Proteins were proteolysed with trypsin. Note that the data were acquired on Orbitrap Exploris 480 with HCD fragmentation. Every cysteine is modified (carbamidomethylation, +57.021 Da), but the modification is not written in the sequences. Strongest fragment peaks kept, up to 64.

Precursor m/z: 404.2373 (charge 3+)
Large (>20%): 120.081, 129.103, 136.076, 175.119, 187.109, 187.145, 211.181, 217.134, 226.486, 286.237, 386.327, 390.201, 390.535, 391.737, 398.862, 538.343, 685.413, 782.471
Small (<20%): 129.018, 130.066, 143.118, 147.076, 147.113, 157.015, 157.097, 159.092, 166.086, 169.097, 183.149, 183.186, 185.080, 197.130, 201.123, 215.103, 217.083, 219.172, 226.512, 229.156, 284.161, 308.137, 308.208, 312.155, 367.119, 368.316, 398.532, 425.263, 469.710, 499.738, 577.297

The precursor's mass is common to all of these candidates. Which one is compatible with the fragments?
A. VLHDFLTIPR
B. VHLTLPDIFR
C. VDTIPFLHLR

Option C.

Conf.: very high, 99%
Labelled peaks: {"y1": 175.119, "y3": 425.263, "y4": 538.343, "y5": 685.413, "y6": 782.471, "y6(2+)": 391.737, "b2": 215.103, "a2": 187.109, "Imm-F": 120.081}